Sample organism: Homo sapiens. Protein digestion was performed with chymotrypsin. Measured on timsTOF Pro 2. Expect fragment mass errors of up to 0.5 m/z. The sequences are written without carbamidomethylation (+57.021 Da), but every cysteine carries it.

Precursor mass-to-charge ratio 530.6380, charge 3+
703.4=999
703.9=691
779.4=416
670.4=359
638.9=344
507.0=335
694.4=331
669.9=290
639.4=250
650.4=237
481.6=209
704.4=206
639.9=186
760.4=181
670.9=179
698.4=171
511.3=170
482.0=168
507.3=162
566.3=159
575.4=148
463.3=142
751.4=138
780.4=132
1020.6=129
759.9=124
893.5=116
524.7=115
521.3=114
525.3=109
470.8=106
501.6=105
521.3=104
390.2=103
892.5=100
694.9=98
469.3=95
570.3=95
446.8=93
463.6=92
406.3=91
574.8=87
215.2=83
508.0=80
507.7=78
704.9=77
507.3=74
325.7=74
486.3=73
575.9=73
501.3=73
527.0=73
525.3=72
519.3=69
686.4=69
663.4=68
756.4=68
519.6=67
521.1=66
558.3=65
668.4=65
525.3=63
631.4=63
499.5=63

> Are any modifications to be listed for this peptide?
Nope.

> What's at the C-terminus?
F (phenylalanine).

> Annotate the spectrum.
521.3	y4
650.4	y5 +E
325.7	y5^2
779.4	y6 +E
390.2	y6^2
892.5	y7 +L
446.8	y7^2
1020.6	y8 +K
574.8	y9^2 +Q
638.9	y10^2 +K
703.4	y11^2 +E
759.9	y12^2 +L
507.0	y12^3
570.3	b5
698.4	b6 +K
406.3	b7^2 +L
470.8	b8^2 +E
694.4	y11-H2O^2
668.4	b11-H2O^2
524.7	p-H2O^3
780.4	y6+i

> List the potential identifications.
ALEKQKLEEKRAF
Probability correct: 99%

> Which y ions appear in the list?
y4, y5, y6, y7, y8, y9, y10, y11 and y12.